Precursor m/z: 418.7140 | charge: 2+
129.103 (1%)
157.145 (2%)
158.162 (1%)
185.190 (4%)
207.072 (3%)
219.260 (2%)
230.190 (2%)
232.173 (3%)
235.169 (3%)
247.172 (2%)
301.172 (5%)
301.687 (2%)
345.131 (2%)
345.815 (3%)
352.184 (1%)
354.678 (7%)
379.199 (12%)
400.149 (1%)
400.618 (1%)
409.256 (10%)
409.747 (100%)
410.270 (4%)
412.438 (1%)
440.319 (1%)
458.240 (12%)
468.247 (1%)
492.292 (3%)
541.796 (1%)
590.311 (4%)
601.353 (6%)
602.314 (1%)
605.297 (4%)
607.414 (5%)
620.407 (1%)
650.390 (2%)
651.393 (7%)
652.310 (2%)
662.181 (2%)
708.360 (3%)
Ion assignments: b4 345.131, y6(2+) 354.678, y3 379.199, b5 458.240, y4 492.292, y5-NH3 590.311, b6 605.297, y6 708.360
Call: GATDIFGR
Chance of being right: 98%
Alternative assignments: none found
Formula: C36H57N11O12
Mass error: -6.4 ppm
Neutral mass: 835.413 Da

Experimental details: Organism of origin: Prymnesium parvum. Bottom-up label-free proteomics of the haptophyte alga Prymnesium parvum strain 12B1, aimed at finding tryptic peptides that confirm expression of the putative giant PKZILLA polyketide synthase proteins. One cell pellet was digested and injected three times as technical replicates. Recorded for this sample: strain: 12B1; material: lyophilized cell pellet; extract: tryptic peptides (urea/SDS lysate). The protease here was trypsin. The measurements used Orbitrap Fusion as the mass spectrometer and CID for fragmentation.